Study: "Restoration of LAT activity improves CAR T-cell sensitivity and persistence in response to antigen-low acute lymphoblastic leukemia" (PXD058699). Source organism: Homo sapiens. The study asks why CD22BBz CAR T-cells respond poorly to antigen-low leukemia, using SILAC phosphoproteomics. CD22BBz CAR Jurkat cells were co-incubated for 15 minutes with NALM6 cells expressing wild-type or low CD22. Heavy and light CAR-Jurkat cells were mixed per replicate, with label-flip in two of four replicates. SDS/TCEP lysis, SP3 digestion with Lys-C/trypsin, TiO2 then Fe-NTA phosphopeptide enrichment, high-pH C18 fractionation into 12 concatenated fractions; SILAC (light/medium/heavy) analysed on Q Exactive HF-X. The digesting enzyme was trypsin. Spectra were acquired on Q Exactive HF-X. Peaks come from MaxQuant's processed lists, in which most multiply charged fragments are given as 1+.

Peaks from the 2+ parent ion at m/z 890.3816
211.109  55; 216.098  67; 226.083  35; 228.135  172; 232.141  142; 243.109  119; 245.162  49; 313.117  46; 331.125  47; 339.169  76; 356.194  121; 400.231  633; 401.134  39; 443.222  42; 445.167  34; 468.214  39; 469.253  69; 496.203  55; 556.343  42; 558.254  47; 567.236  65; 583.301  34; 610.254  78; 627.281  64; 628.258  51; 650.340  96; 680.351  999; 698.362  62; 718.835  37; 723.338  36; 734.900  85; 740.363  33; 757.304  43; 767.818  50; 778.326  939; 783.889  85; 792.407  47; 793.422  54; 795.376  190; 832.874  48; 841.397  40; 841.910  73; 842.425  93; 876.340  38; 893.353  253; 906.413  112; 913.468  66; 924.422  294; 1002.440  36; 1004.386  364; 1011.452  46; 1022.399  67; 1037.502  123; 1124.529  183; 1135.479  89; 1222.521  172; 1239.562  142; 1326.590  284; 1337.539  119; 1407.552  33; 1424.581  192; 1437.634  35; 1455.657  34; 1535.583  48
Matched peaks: y2 +GR (232.14) | y4 +PA (400.23) | y7 +PNS[Phospho] (778.33) | y8 +D (893.35) | y9 +E (1022.40) | y10 +I (1135.48) | y11 +S (1222.52) | y12 +D (1337.54) | y13 +S (1424.58) | b2 +LN (228.14) | b3 +Q (356.19) | b4 +S (443.22) | b5 +D (558.25) | b9 (1002.44) | y5-H3PO4 (469.25) | y6-H3PO4 (583.30) | y7-H3PO4 (680.35) | y8-H3PO4 (795.38) | y9-H3PO4 (924.42) | y9-H2O (1004.39) | y10-H3PO4 (1037.50) | y11-H3PO4 (1124.53) | y12-H3PO4 (1239.56) | y13-H3PO4 (1326.59) | y13-NH3 (1407.55) | y14-H2O++ (767.82) | b2-NH3 (211.11) | b3-NH3 (339.17) | b6-NH3 (628.26) | b7-H2O (740.36) | p-H3PO4++ (841.40) | internal QS (216.10) | internal NQ (243.11) | internal QSD-H2O (313.12) | internal QSD (331.13) | internal NQSD (445.17)
Rank 1: LNQSDSIEDPNS[Phospho]PAGR (confidence 99%)
Modifications: phosphorylation on S12; Formula: C68H111N22O32P; Monoisotopic mass: 1778.7472 Da; Precursor mass error: +0.8 ppm; Cleavages seen: 10 of 15; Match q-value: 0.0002; Source protein: Protein Hook homolog 3 (HOOK3, Q86VS8); Protein positions: 227-242; Protein's organism: Homo sapiens